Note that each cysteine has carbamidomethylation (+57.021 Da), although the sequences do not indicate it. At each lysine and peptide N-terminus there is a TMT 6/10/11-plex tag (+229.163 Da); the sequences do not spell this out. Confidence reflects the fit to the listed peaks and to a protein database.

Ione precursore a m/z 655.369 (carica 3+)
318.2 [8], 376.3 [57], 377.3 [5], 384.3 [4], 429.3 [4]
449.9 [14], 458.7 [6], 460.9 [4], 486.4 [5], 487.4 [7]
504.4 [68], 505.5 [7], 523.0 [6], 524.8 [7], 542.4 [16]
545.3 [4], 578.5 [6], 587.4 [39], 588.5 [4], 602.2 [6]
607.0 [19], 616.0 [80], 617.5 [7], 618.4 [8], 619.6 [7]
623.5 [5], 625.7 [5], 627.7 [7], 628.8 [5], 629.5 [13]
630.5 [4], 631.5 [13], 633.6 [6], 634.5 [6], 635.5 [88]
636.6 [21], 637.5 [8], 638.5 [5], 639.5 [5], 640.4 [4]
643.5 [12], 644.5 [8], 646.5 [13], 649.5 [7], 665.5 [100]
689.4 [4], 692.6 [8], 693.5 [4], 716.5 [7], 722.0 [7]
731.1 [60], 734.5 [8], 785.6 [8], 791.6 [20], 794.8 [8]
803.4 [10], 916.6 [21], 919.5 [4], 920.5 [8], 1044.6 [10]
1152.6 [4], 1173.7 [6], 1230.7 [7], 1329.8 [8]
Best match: AQLSSSLQEGVMQK
Estimated confidence: 99%
Calculated monoisotopic mass: 1963.0814 Da
Share of listed intensity explained: 79%
Cleavages seen: 11 of 13
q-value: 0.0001
Source protein: Histone-lysine N-methyltransferase NSD2 (NSD2, O96028)
Species: Homo sapiens
Residues the ladder does not order: A1-Q2
Peak assignments: 665.5 (b11²⁺), 635.5 (y3), 616.0 (b10²⁺), 504.4 (y2), 731.1 (b12²⁺), 376.3 (y1), 587.4 (b9²⁺), 916.6 (b7), 636.6 (y3 iso1), 791.6 (y5), 607.0 (b10-H2O²⁺), 542.4 (b3), 449.9 (b7-H2O²⁺), 629.5 (b4), 1044.6 (b8), 803.4 (b6), 318.2 (y3²⁺), 1329.8 (b11), 618.4 (y3-NH3), 734.5 (y4), 920.5 (y6), 524.8 (y7²⁺), 487.4 (y2-NH3), 617.5 (y3-H2O), 1230.7 (b10), 505.5 (y2 iso1), 722.0 (b12-H2O²⁺), 523.0 (b8²⁺), 1173.7 (b9), 377.3 (y1 iso1), 486.4 (y2-H2O), 630.5 (b4 iso1), 460.9 (y6²⁺), 429.3 (b2)

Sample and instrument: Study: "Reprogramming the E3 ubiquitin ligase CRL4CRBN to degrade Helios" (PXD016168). The sample was prepared from Homo sapiens. Experimental condition: run type: fraction series; strain: Jurkat; material: cells; health: T-cell acute lymphoblastic leukemia cell line; time: 4 hours; tmt channels: vehicle (DMSO) x3, ALV1 1 µM, ALV2 1 µM; fraction: 19. Digestion enzyme: trypsin. Instrument: Orbitrap Fusion Lumos (fragmentation by CID). The fragment scans are low resolution (about ±0.5 m/z).